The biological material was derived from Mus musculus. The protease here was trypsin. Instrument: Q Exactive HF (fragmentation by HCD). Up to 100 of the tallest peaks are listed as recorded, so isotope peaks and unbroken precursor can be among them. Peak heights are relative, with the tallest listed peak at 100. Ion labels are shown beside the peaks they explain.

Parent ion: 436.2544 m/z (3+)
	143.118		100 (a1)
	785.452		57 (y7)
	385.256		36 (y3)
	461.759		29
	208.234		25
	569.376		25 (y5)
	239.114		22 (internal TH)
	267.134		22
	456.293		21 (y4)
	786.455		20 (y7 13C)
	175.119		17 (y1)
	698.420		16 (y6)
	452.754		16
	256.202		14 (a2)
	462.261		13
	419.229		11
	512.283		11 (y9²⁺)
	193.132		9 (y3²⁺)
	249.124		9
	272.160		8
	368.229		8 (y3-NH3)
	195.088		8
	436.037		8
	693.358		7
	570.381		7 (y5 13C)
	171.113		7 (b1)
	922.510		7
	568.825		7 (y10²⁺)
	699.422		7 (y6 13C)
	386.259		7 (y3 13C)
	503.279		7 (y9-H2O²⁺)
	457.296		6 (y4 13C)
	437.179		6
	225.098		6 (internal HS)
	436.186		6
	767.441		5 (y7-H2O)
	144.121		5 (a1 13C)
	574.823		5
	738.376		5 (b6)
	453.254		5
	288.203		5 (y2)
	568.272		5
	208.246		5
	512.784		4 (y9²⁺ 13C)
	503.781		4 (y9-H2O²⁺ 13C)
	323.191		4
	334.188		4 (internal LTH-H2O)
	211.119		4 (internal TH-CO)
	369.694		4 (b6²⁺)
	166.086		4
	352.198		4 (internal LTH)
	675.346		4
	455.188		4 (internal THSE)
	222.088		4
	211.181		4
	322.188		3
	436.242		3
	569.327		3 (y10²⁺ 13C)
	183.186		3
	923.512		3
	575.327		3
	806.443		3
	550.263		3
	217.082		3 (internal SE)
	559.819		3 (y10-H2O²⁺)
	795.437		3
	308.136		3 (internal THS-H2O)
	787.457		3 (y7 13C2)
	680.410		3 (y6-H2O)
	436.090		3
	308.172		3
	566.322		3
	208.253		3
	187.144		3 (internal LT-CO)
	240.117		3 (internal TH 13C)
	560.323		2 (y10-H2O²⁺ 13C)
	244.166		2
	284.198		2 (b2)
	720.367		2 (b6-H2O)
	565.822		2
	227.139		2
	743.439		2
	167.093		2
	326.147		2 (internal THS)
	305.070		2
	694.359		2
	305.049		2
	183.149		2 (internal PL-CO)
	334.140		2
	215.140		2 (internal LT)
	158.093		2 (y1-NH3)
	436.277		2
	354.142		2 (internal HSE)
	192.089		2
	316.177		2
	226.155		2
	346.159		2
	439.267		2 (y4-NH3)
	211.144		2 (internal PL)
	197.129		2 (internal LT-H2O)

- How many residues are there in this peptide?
  It contains 11 residues.

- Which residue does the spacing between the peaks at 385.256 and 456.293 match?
  Gap: 71.037 | Match: alanine (A) | Residue mass: 71.037

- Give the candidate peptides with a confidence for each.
  #1 [Carbamidomethyl]-ILTHSELAPLR (0.90)